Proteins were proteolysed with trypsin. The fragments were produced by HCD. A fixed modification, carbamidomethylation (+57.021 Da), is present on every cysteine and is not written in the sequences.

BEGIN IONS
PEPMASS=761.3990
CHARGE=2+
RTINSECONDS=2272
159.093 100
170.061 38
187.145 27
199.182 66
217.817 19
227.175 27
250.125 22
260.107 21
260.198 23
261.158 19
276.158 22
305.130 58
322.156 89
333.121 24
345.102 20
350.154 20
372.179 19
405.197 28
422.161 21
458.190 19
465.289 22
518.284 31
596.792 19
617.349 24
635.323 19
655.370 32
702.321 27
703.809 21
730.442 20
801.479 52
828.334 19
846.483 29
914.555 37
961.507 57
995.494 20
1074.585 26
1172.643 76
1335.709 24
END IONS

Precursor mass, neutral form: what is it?
First m/z − 1.00728, then × 2: 1520.783 Da.

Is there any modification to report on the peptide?
No.

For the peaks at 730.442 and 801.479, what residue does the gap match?
The residue mass of alanine (A) is 71.037, which matches the gap of 71.037.

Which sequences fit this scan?
WYEEIAIVIEEK
Confidence: confident
Lower-ranked matches: none in contention

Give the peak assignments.
y2 (276.16) | y3 (405.20) | y4 (518.28) | y5 (617.35) | y6 (730.44) | y7 (801.48) | y8 (914.56) | y10 (1172.64) | y11 (1335.71) | b2 (350.15) | a2 (322.16) | EEI internal (372.18) | imm(W) (159.09)

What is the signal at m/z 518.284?
What appears at m/z 518.284 is y4, namely the last 4 residues (IEEK), charge 1+.

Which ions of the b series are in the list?
b2.